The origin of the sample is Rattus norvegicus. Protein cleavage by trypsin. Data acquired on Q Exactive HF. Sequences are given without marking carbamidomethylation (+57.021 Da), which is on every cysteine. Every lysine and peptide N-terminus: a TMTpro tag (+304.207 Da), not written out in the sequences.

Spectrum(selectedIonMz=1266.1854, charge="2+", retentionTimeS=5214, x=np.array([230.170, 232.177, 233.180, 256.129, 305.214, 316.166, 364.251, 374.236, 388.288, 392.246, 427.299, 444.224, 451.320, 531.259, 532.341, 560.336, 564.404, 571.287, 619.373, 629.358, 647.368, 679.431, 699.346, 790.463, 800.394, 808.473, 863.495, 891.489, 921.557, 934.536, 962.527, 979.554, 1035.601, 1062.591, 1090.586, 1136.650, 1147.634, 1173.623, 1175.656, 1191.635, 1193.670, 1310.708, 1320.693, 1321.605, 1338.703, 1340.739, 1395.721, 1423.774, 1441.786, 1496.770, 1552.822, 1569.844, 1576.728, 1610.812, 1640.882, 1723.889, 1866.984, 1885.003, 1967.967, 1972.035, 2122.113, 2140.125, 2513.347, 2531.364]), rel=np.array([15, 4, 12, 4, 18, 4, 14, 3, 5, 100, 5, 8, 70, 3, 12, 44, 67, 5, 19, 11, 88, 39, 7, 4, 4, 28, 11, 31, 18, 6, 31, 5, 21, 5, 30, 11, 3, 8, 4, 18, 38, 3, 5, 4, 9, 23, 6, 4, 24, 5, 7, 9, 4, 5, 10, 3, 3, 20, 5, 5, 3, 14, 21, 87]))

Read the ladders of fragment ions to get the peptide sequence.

For the precursor at m/z 1266.1854 in charge state 2+, the neutral mass is 2530.356 Da.

The y series goes from the C-terminus, and its starting value is water plus a proton (19.018):
y1 451.320: +432.302 = K(+304.21)
y2 564.404: +113.084 = L/I
y3 679.431: +115.027 = D
y4 808.473: +129.042 = E
y5 921.557: +113.084 = L/I
y6 1035.601: +114.044 = N
y7 1136.650: +101.049 = T
y8 1193.670: +57.020 = G
y9 1340.739: +147.069 = F
y10 1441.786: +101.047 = T
y11 1569.844: +128.058 = Q
y12 1640.882: +71.038 = A
y14 1885.003: +244.121 = a gap, perhaps F + P, or L/I + M
y15 1972.035: +87.032 = S
y17 2140.125: +168.090 = a gap, perhaps A + P
Gap from the last y ion to MH+: 391.24 = S with the terminal +304.21

b ladder, read from the N-terminal end, beginning with a proton (1.007):
b1 392.246: +391.239 = S with the terminal +304.21
b3 560.336: +168.090 = a gap, perhaps A + P
b4 647.368: +87.032 = S
b6 891.489: +244.121 = a gap, perhaps F + P, or L/I + M
b7 962.527: +71.038 = A
b8 1090.586: +128.059 = Q
b9 1191.635: +101.049 = T
b10 1338.703: +147.068 = F
b11 1395.721: +57.018 = G
b12 1496.770: +101.049 = T
b13 1610.812: +114.042 = N
b14 1723.889: +113.077 = L/I
b16 1967.967: +244.078 = a gap, perhaps D + E, or M(+15.99) + P
The gap from the last b ion to the whole peptide (MH+, less water) is 545.39, which corresponds to a gap, perhaps K(+304.21) + L/I

What the steps support is S<gap 168.090>S<gap 244.121>AQTFGTNLEDLK; they leave the rest open. Mass does not tell L from I, so L stands for either.

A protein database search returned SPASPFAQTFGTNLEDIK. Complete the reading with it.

Gap 168.090 -> PA (168.090)
Gap 244.121 -> PF (244.121)
Its calculated mass is 2530.356 Da, and the precursor gives 2530.356.

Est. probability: 99%
Fragment annotation:
ion	m/z
y1+	451.320
y2+	564.404
y3+	679.431
y4+	808.473
y5+	921.557
y6+	1035.601
y7+	1136.650
y8+	1193.670
y9+	1340.739
y10+	1441.786
y11+	1569.844
y12+	1640.882
y14+	1885.003
y15+	1972.035
y17+	2140.125
b1+	392.246
b3+	560.336
b4+	647.368
b6+	891.489
b7+	962.527
b8+	1090.586
b9+	1191.635
b10+	1338.703
b11+	1395.721
b12+	1496.770
b13+	1610.812
b14+	1723.889
b16+	1967.967
y4-H2O+	790.463
y8-H2O+	1175.656
y10-H2O+	1423.774
y11-NH3+	1552.822
y14-H2O+	1866.984
y17-H2O+	2122.113
b4-H2O+	629.358
b9-H2O+	1173.623
b10-H2O+	1320.693
a1+	364.251
a3+	532.341
a4+	619.373
a6+	863.495
a7+	934.536
a8+	1062.591
a10+	1310.708
precursor+	2531.364
int PAS	256.129
int PFA	316.166
int PFAQ	444.224
int PASPFA	571.287
intact tag	305.214